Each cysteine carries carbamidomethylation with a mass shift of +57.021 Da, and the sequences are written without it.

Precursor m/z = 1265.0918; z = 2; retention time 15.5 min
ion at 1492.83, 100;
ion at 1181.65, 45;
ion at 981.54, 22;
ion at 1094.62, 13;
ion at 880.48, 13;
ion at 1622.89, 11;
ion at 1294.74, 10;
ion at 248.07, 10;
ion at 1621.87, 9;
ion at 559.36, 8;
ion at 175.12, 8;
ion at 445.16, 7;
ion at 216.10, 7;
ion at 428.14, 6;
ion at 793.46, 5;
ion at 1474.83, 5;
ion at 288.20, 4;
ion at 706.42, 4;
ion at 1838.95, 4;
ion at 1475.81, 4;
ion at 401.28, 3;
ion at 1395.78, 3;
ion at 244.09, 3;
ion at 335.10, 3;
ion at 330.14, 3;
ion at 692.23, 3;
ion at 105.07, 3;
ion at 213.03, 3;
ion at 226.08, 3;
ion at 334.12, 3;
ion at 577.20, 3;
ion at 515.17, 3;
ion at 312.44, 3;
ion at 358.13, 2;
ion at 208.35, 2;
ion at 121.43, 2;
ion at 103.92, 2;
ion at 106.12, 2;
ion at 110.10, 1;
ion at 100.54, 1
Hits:
  SCSQNDSEEPTLSLTSSFGTILR [99%]
Mods: only the fixed ones; Molecular formula: C104H169N29O42S; Error: -0.4 ppm; Explained intensity: 86%; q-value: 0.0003; Observed mass: 2528.169 Da
Explained peaks: 175.12: y1 | 216.10: internal SQ | 248.07: b2 | 288.20: y2 | 330.14: internal SQN | 335.10: b3 | 401.28: y3 | 559.36: y5 | 577.20: b5 | 692.23: b6 | 706.42: y6 | 793.46: y7 | 880.48: y8 | 981.54: y9 | 1094.62: y10 | 1181.65: y11 | 1294.74: y12 | 1395.78: y13 | 1474.83: y14-H2O | 1475.81: y14-NH3 | 1492.83: y14 | 1621.87: y15 | 1622.89: y15 isotope

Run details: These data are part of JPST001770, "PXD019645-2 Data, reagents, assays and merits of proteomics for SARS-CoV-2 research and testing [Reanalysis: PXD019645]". The peptides come from proteins digested with trypsin. Spectra from Orbitrap Fusion Lumos.